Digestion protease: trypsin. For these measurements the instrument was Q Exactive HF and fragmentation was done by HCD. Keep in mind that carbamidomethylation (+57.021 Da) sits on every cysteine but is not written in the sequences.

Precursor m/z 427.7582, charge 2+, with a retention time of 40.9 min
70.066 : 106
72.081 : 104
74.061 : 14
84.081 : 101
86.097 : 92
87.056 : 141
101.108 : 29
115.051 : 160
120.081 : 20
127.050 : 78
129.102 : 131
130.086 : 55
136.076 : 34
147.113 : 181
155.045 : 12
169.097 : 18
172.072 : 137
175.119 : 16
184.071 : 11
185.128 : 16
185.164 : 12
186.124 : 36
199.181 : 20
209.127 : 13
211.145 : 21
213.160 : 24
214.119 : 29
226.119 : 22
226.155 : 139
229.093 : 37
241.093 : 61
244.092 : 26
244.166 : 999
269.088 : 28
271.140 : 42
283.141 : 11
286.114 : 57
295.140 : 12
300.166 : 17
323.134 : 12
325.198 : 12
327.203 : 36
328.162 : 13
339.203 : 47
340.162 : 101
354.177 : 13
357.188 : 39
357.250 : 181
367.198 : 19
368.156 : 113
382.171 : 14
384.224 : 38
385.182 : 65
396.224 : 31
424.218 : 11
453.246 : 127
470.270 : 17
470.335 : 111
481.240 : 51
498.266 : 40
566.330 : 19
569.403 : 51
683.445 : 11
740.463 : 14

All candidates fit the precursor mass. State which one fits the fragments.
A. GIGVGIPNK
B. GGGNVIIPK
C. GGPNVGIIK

Answer: B, GGGNVIIPK.

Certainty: almost certain, 99%
Ion assignments: imm(P) 70.066, imm(V) 72.081, imm(K-17) 84.081, imm(L/I) 86.097, a2 87.056, imm(K) 101.108, b2 115.051, y1-18 129.102, y1-17 130.086, y1 147.113, b3 172.072, int VI-28 185.164, int NV-28 186.124, int IP 211.145, int VI 213.160, int NV 214.119, y2-18 226.155, int GGN 229.093, y2 244.166, b4-17 269.088, int GNV 271.140, b4 286.114, int NVI 327.203, int GGNV 328.162, a5 357.188, y3 357.250, b5-17 368.156, int GNVI 384.224, b5 385.182, a6 470.270, y4 470.335, b6-17 481.240, b6 498.266, y5 569.403, y6 683.445, y7 740.463